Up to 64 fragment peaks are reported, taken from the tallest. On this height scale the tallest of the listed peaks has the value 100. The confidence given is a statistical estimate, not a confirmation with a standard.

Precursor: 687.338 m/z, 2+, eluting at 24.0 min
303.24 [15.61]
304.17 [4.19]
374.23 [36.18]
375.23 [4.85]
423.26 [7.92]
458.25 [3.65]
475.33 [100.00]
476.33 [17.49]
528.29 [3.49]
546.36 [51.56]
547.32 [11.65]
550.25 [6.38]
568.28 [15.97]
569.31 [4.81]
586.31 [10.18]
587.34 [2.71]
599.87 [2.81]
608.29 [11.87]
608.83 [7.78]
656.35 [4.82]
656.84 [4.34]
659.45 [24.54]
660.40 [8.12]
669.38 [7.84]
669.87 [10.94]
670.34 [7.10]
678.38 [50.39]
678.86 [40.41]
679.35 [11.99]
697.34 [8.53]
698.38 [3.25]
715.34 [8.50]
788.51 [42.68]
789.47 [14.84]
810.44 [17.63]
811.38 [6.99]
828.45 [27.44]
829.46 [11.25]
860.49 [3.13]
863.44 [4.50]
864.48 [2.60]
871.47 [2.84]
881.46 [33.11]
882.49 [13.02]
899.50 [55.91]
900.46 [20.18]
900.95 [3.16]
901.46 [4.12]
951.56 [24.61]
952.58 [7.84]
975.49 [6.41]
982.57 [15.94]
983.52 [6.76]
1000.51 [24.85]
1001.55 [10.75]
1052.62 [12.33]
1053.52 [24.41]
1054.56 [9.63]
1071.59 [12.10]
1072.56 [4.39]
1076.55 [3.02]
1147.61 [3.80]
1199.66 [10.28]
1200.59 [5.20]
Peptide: GTYTYELATAQR (99%)
Modified residues: none
Molecular formula: C60H92N16O21
Calculated monoisotopic mass: 1372.6623 Da
Share of listed intensity explained: 82%
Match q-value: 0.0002
Protein match: Beta-galactosidase (Blon_2334, B7GNN6)
Residues: 827-838
Order not fixed by the main ion series: G1-T2
Peak annotations:
- y4, 475.33
- b8, 899.50
- y5, 546.36
- parent-H2O 2+, 678.38
- y7, 788.51
- y3, 374.23
- b8-H2O, 881.46
- b7, 828.45
- b9, 1000.51
- y8, 951.56
- y6, 659.45
- b10-H2O, 1053.52
- b8 isotope, 900.46
- b7-H2O, 810.44
- b5-H2O, 568.28
- b9-H2O, 982.57
- y2, 303.24
- y7 isotope, 789.47
- b8-H2O isotope, 882.49
- y9, 1052.62
- b10, 1071.59
- y10 2+, 608.29
- y5 isotope, 547.32
- b7 isotope, 829.46
- b9 isotope, 1001.55
- b11, 1199.66
- b5, 586.31
- b10-H2O isotope, 1054.56
- b6-H2O, 697.34
- b6, 715.34
- y6 isotope, 660.40
- b4, 423.26
- y8 isotope, 952.58
- b7-H2O isotope, 811.38
- b11 isotope, 1200.59
- y3 isotope, 375.23
- b10 isotope, 1072.56
- y4-NH3, 458.25
- y5-H2O, 528.29
- b6-H2O isotope, 698.38
- a8, 871.47
- b5 isotope, 587.34

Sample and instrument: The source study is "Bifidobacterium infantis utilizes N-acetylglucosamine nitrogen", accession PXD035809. Organisms in this study: Bifidobacterium longum subsp. infantis and Bifidobacterium longum subsp. infantis ATCC 15697 = JCM 1222 = DSM 20088. Recorded for this sample: strain: ATCC 15697 (UMA 272); material: cells; medium: modified MRS with L-cysteine 0.03% only; time: mid-exponential phase. The proteins underwent trypsin digestion. Measured on Orbitrap Fusion. Fragment tolerance: 0.5 m/z.